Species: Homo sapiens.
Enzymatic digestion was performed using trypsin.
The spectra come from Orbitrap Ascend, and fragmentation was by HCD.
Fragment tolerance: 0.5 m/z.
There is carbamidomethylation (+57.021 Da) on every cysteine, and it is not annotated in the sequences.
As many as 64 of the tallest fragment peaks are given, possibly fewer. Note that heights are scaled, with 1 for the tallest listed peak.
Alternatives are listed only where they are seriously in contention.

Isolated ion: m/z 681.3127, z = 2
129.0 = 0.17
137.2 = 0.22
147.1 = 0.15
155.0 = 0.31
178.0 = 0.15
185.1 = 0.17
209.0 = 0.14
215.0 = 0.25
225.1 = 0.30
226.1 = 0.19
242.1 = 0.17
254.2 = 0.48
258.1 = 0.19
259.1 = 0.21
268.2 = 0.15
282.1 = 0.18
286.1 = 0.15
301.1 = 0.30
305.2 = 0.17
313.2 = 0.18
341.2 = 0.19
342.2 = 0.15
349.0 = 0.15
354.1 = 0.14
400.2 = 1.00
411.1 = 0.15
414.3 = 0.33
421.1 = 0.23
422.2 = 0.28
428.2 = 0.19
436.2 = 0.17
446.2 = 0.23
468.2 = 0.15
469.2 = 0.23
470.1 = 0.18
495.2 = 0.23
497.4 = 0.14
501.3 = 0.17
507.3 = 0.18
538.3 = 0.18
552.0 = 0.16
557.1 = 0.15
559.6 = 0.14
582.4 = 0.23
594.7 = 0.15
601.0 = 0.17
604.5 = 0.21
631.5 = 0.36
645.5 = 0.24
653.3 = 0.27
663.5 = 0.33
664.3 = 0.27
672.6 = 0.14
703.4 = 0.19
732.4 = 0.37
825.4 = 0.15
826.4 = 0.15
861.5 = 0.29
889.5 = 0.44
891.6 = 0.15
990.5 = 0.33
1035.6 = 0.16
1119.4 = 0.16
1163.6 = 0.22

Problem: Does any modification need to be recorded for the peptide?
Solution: Yes, the following: a heavy SILAC label on R11.

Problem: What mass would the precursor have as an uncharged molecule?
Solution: It is 1360.611 Da, since (m/z − 1.00728) × 2 gives that value.

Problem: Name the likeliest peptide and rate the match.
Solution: ELEEETNAFNR(+10), very high

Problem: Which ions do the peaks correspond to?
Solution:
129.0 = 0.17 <unassigned>
137.2 = 0.22 <unassigned>
147.1 = 0.15 <unassigned>
155.0 = 0.31 <unassigned>
178.0 = 0.15 <unassigned>
185.1 = 0.17 <y(1)>
209.0 = 0.14 <unassigned>
215.0 = 0.25 <unassigned>
225.1 = 0.30 <b(2)-H2O>
226.1 = 0.19 <unassigned>
242.1 = 0.17 <unassigned>
254.2 = 0.48 <unassigned>
258.1 = 0.19 <unassigned>
259.1 = 0.21 <unassigned>
268.2 = 0.15 <unassigned>
282.1 = 0.18 <unassigned>
286.1 = 0.15 <unassigned>
301.1 = 0.30 <unassigned>
305.2 = 0.17 <unassigned>
313.2 = 0.18 <unassigned>
341.2 = 0.19 <unassigned>
342.2 = 0.15 <unassigned>
349.0 = 0.15 <unassigned>
354.1 = 0.14 <b(3)-H2O>
400.2 = 1.00 <unassigned>
411.1 = 0.15 <unassigned>
414.3 = 0.33 <unassigned>
421.1 = 0.23 <unassigned>
422.2 = 0.28 <unassigned>
428.2 = 0.19 <unassigned>
436.2 = 0.17 <unassigned>
446.2 = 0.23 <y(3)>
468.2 = 0.15 <unassigned>
469.2 = 0.23 <unassigned>
470.1 = 0.18 <unassigned>
495.2 = 0.23 <unassigned>
497.4 = 0.14 <unassigned>
501.3 = 0.17 <b(4)>
507.3 = 0.18 <unassigned>
538.3 = 0.18 <unassigned>
552.0 = 0.16 <unassigned>
557.1 = 0.15 <unassigned>
559.6 = 0.14 <unassigned>
582.4 = 0.23 <unassigned>
594.7 = 0.15 <unassigned>
601.0 = 0.17 <unassigned>
604.5 = 0.21 <unassigned>
631.5 = 0.36 <y(5)>
645.5 = 0.24 <unassigned>
653.3 = 0.27 <unassigned>
663.5 = 0.33 <unassigned>
664.3 = 0.27 <unassigned>
672.6 = 0.14 <prec-H2O²⁺>
703.4 = 0.19 <unassigned>
732.4 = 0.37 <y(6)>
825.4 = 0.15 <unassigned>
826.4 = 0.15 <unassigned>
861.5 = 0.29 <y(7)>
889.5 = 0.44 <unassigned>
891.6 = 0.15 <unassigned>
990.5 = 0.33 <y(8)>
1035.6 = 0.16 <unassigned>
1119.4 = 0.16 <y(9)>
1163.6 = 0.22 <unassigned>

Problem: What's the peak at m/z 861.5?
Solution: m/z 861.5: y(7), the last 7 residues (ETNAFNR), charge 1+.

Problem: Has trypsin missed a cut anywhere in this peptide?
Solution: No missed cleavages.